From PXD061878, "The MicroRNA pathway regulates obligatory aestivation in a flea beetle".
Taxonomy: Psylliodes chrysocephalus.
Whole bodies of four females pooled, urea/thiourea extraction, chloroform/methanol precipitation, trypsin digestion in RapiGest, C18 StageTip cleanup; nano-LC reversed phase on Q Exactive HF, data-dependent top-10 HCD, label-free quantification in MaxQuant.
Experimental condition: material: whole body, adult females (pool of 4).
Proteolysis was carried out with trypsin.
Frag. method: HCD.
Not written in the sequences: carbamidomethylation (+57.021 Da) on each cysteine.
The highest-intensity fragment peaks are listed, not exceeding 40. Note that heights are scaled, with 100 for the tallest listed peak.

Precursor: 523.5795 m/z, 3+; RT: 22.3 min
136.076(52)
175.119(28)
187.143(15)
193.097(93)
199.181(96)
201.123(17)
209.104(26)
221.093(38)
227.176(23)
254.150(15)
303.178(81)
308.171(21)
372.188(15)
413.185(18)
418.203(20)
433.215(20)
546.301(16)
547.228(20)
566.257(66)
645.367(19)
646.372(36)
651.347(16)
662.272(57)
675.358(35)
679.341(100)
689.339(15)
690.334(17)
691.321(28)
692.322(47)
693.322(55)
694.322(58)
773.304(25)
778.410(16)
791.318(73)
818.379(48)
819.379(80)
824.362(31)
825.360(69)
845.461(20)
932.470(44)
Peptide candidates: {"AHVEELVEDEDQR": 0.99}
Modified residues: none | Precursor error: +3.3 ppm | Matched intensity: 34% | Protein: Uncharacterized protein (PSYICH_LOCUS1980, A0A9P0G516) | Residues: 86-98 | Stretches of unproven order: A1-H2, D9-E10
Peak identities:
136.076(52) (?)
175.119(28) (y1)
187.143(15) (?)
193.097(93) (?)
199.181(96) (?)
201.123(17) (?)
209.104(26) (b2)
221.093(38) (?)
227.176(23) (?)
254.150(15) (?)
303.178(81) (y2)
308.171(21) (b3)
372.188(15) (?)
413.185(18) (?)
418.203(20) (y3)
433.215(20) (?)
546.301(16) (?)
547.228(20) (?)
566.257(66) (b5)
645.367(19) (?)
646.372(36) (?)
651.347(16) (a6)
662.272(57) (y5)
675.358(35) (?)
679.341(100) (b6)
689.339(15) (?)
690.334(17) (?)
691.321(28) (?)
692.322(47) (?)
693.322(55) (?)
694.322(58) (?)
773.304(25) (y6-H2O)
778.410(16) (b7)
791.318(73) (y6)
818.379(48) (?)
819.379(80) (?)
824.362(31) (?)
825.360(69) (?)
845.461(20) (?)
932.470(44) (?)